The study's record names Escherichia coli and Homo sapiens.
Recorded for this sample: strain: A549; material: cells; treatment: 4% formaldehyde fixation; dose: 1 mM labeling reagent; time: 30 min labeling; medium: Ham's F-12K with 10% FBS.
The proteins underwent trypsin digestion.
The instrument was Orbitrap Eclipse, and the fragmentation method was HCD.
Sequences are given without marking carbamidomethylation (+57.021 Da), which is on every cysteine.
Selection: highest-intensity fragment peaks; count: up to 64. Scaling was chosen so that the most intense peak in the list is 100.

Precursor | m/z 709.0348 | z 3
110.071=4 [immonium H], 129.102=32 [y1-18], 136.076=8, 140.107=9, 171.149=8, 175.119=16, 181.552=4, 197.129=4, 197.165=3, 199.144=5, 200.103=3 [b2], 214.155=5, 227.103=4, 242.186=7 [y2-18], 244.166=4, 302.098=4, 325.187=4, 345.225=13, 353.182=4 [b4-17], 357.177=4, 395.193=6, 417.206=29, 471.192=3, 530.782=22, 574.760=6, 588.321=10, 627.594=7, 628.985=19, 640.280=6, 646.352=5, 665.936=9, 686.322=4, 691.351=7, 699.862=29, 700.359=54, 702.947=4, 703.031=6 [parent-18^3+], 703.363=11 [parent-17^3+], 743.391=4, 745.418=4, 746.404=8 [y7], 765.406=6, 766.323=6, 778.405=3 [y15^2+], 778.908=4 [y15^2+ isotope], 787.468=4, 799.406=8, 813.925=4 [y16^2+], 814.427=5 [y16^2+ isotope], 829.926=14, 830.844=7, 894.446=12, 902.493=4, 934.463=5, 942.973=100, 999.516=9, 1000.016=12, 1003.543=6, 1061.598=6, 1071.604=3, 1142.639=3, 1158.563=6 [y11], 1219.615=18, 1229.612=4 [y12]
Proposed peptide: QAGLEAAAK(prop)ATSSHPNSTSLK (40%)
Neutral mass: 2124.083 Da